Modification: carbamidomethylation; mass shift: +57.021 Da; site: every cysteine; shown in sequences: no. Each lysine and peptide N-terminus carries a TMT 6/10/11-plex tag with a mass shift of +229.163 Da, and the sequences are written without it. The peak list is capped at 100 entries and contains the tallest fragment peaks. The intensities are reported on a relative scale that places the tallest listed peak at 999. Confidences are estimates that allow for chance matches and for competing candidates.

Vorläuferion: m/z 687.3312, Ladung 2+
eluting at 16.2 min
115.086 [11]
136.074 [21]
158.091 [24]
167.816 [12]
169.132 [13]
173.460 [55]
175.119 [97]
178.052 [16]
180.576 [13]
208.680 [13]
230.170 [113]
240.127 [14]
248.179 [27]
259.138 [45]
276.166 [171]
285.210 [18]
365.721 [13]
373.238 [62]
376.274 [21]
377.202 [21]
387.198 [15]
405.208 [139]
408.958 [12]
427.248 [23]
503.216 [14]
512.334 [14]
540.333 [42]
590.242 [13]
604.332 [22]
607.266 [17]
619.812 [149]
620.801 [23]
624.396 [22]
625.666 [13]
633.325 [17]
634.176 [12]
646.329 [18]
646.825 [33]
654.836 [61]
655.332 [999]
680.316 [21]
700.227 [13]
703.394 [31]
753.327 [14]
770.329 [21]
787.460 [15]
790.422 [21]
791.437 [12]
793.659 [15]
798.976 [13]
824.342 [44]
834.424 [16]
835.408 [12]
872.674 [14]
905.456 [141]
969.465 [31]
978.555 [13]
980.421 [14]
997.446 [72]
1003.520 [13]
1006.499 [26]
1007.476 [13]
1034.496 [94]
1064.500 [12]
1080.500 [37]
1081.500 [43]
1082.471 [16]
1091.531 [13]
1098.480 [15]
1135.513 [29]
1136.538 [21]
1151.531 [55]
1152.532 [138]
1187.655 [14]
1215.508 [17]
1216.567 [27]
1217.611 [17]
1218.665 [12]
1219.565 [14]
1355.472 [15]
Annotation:
imm(Y)	136.074
y1-17	158.091
y1	175.119
cleaved tag	230.170
y2-17	259.138
y2	276.166
b1	377.202
y3-18	387.198
y3	405.208
b2-64	427.248
b3-64	540.333
y5-17	590.242
b3	604.332
y5	607.266
precursor-64^2	655.332
b4-64	703.394
y6	770.329
b5-64	790.422
b6-64	905.456
y8-17	980.421
y8	997.446
b7-64	1034.496
Putative IDs:
#1 M(ox)NLYSDETR - very high
Chemical formula: C54[13C]4H93N14[15N]O21S; Precursor error: -1.3 ppm; Backbone bonds with an ion: 6 of 8; Order not fixed by the main ion series: N2-L3, S5-D6

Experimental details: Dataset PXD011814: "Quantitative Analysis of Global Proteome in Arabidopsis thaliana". The sample analysed here came from Arabidopsis thaliana. Experimental condition: material: seedling. Proteins were digested with trypsin. The instrument was Q Exactive, and the fragmentation method was HCD.